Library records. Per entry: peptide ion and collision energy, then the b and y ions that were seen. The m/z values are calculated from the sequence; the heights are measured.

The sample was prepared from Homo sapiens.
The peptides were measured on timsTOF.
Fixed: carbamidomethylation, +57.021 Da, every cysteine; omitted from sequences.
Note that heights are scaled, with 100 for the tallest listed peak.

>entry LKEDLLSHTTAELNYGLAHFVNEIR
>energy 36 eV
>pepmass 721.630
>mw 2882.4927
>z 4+
242.186 52 b2+
288.203 34 y2+
371.229 7 b3+
486.256 48 b4+
519.285 93 b9++
531.289 59 y4+
549.806 62 y9++
569.809 60 b10++
605.327 17 b11++
659.849 50 y11++
712.424 15 b6+
726.391 15 b13++
773.412 100 y13++
777.425 44 y6+
783.412 62 b14++
799.456 17 b7+
837.934 52 y14++
873.452 39 y15++
893.455 48 b16++
914.484 33 y7+
923.976 37 y16++
936.515 29 b8+
985.515 33 b18++
985.521 31 y8+
1043.029 28 y18++
1098.605 30 y9+
1155.627 37 y10+
1318.690 19 y11+

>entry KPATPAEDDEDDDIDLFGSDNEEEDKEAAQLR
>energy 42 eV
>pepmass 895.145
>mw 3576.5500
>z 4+
398.240 49 b4+
487.299 24 y4+
527.738 5 b10++
558.336 31 y5+
566.330 35 b6+
642.765 30 b12++
687.378 11 y6+
695.372 27 b7+
700.278 61 b13++
716.339 39 y12++
756.820 15 b14++
773.853 38 y13++
810.399 5 b8+
814.334 27 b15++
815.473 23 y7+
817.369 36 y14++
845.879 94 y15++
919.414 100 y16++
930.500 45 y8+
975.956 41 y17++
1033.469 86 y18++
1054.469 30 b10+
1090.011 58 y19++
1147.525 41 y20++
1188.585 10 y10+
1324.536 18 b24++
1399.550 55 b13+
1512.634 9 b14+

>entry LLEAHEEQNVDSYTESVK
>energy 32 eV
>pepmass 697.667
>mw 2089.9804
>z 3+
462.256 52 y4+
475.733 82 b8++
532.754 100 b9++
563.304 40 y5+
564.314 32 b5+
582.288 54 b10++
635.302 58 y11++
693.357 34 b6+
726.367 34 y6+
813.399 41 y7+
822.399 99 b7+
832.874 45 y14++
923.411 15 b16++
928.426 59 y8+
932.913 47 y16++
950.458 53 b8+
989.455 68 y17++
1027.494 34 y9+
1064.501 38 b9+
1141.537 28 y10+
1163.569 16 b10+